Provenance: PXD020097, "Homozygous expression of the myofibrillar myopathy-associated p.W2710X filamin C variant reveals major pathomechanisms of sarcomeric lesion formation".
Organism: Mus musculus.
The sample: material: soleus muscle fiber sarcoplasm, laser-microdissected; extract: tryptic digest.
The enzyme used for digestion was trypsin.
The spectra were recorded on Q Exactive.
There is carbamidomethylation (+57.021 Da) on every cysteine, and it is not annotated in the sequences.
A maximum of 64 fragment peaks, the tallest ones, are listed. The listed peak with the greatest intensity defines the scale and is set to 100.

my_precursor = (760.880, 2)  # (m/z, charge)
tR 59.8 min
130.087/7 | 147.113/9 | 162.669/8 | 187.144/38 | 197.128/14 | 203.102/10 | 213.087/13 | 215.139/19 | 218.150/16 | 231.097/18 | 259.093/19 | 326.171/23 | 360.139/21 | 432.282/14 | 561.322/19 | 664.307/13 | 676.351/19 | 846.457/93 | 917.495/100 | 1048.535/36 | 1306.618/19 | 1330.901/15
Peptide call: LTEEMAGLDETIAK
Est. probability: 99%
Mods: none
Formula: C64H109N15O25S
Theoretical neutral mass: 1519.7440 Da
Matched intensity: 93%
Backbone bonds with an ion: 9 of 13
Precursor neutral mass: 1519.745 Da
Termini: one end was not made by the enzyme
Residues the ladder does not order: L1-T2, G7-L8, T11-I12
Labelled peaks:
mz,ion
147.113,y1
218.150,y2
432.282,y4
561.322,y5
676.351,y6
846.457,y8
917.495,y9
1048.535,y10
1306.618,y12
215.139,b2
130.087,y1-NH3
197.128,b2-H2O
326.171,b3-H2O
187.144,a2
203.102,internal TE-CO
213.087,internal TE-H2O
231.097,internal TE
259.093,internal EE
360.139,internal TEE